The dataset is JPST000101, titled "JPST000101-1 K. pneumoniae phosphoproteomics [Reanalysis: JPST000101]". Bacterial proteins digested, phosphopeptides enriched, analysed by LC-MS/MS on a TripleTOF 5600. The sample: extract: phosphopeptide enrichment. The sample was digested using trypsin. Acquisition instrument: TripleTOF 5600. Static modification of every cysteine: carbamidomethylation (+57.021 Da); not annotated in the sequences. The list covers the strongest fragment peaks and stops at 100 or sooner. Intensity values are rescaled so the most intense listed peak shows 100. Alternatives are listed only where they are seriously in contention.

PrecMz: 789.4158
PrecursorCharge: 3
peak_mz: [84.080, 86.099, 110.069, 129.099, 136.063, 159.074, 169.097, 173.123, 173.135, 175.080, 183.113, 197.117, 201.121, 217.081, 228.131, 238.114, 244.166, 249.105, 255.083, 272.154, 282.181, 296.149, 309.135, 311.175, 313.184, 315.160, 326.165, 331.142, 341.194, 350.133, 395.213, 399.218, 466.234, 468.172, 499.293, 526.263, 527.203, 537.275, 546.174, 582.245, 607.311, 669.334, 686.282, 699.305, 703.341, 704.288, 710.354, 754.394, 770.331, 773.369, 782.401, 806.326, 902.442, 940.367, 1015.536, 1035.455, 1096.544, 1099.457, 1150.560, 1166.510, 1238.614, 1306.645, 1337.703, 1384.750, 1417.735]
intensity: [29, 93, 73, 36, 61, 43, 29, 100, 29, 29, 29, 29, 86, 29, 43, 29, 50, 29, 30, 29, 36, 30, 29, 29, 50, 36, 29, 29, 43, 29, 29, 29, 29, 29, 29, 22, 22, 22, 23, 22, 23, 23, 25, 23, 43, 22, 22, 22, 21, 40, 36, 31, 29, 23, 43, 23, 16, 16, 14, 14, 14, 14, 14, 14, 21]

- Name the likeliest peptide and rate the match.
  SLNLADPALSNAALIQAMVDNPK (confident, 99%)

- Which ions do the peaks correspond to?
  [(244.166, "y2"), (703.341, "y6"), (902.442, "y8"), (1015.536, "y9"), (1384.750, "y13"), (201.121, "b2"), (315.160, "b3"), (499.293, "b5"), (782.401, "b8"), (1096.544, "b11"), (1238.614, "b13"), (183.113, "b2-H2O"), (1150.560, "b12-NH3"), (282.181, "int(PAL)"), (313.184, "int(IQA)"), (331.142, "int(QAM)"), (84.080, "K-NH3 immonium"), (86.099, "L/I immonium")]

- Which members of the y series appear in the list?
  y2, y6, y8, y9 and y13.

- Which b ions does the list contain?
  b2, b3, b5, b8, b11 and b13.